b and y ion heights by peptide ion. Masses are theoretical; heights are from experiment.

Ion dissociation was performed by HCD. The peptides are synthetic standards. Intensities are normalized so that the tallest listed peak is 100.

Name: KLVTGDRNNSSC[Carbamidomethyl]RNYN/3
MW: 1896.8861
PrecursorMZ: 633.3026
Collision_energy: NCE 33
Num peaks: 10
133.061 2 y1
242.186 7 b2
341.255 5 b3
642.779 11 y10(2+)
700.292 1 y11(2+)
728.803 12 y12(2+)
779.327 46 y13(2+)
813.331 1 y6
828.861 100 y14(2+)
885.403 58 y15(2+)

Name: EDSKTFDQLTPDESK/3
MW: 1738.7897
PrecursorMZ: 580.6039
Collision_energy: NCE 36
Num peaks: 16
147.113 6 y1
234.145 23 y2
245.077 6 b2
288.137 18 y5(2+)
332.109 4 b3
338.661 3 y6(2+)
363.187 16 y3
460.204 4 b4
478.214 19 y4
561.251 3 b5
575.267 100 y5
676.315 40 y6
708.320 3 b6
789.399 8 y7
823.347 8 b7
951.405 6 b8

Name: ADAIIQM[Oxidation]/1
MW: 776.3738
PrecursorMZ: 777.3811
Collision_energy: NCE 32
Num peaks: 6
166.053 18 y1
294.112 21 y2
371.193 35 b4
407.196 9 y3
484.277 100 b5
612.335 19 b6

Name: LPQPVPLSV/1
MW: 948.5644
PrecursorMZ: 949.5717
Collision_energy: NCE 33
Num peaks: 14
205.118 7 y2
211.144 48 b2
318.202 4 y3
339.203 35 b3
415.255 100 y4
436.255 29 b4
514.324 4 y5
535.324 56 b5
611.376 21 y6
632.377 3 b6
739.435 2 y7
745.461 5 b7
832.493 1 b8
836.488 5 y8

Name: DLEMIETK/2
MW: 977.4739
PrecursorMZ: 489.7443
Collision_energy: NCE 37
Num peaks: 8
147.113 24 y1
229.118 54 b2
248.160 100 y2
358.161 17 b3
377.203 35 y3
490.287 37 y4
621.328 36 y5
750.370 48 y6

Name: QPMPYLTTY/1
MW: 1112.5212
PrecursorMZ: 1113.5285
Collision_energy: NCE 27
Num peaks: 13
226.119 14 b2
283.129 6 y2
357.159 29 b3
384.177 3 y3
454.212 3 b4
497.261 6 y4
617.275 8 b5
730.359 19 b6
757.377 100 y6
831.407 6 b7
888.417 22 y7
932.455 33 b8
985.470 5 y8

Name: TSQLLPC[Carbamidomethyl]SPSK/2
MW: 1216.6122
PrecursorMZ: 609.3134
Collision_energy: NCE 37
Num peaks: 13
147.113 6 y1
189.087 6 b2
234.145 6 y2
317.146 17 b3
331.198 37 y3
338.160 6 y6(2+)
418.230 27 y4
430.230 11 b4
543.314 1 b5
578.260 11 y5
675.313 100 y6
788.397 25 y7
901.481 10 y8

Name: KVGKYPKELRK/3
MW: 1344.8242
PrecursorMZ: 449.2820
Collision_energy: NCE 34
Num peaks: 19
147.113 2 y1
228.171 2 b2
285.192 10 b3
303.214 2 y2
337.221 3 y5(2+)
385.748 21 y6(2+)
413.287 3 b4
416.298 17 y3
467.279 22 y7(2+)
531.327 6 y8(2+)
545.341 48 y4
559.838 55 y9(2+)
576.350 2 b5
600.367 3 b10(2+)
609.372 67 y10(2+)
673.436 16 y5
770.488 100 y6
933.552 24 y7
1118.668 1 y9